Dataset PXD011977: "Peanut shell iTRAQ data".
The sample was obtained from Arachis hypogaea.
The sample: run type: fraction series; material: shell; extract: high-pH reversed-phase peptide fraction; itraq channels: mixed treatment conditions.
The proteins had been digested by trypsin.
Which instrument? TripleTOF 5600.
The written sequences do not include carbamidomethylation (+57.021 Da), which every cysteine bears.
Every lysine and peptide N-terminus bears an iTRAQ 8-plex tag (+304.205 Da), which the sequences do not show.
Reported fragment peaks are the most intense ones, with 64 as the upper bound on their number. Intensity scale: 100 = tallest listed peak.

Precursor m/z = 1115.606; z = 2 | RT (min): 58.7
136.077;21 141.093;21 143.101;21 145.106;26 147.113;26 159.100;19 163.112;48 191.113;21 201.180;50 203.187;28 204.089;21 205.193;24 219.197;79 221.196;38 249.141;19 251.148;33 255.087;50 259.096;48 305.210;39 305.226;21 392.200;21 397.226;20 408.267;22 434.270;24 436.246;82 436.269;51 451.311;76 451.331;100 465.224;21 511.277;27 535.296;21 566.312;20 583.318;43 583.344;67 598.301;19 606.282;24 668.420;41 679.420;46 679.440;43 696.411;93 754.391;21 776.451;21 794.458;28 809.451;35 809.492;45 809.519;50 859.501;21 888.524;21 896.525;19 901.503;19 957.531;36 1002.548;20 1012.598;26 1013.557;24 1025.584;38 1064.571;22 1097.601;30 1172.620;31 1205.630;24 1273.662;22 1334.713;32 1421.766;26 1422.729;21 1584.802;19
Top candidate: MFLLSEFTYDLDK (confident, 99%)
Chemical formula: C90[13C]14H160N20[15N]2O29S | Cleavages seen: 11 of 12 | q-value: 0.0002
Explained peaks:
y1 451.311
y3 679.420
y4 794.458
y5 957.531
y7 1205.630
b1 436.246
b2 583.318
b3 696.411
b4 809.492
b5 896.525
b6 1025.584
b7 1172.620
b8 1273.662
y4-18 776.451
a3 668.420
imm Y 136.077
cleaved tag 305.210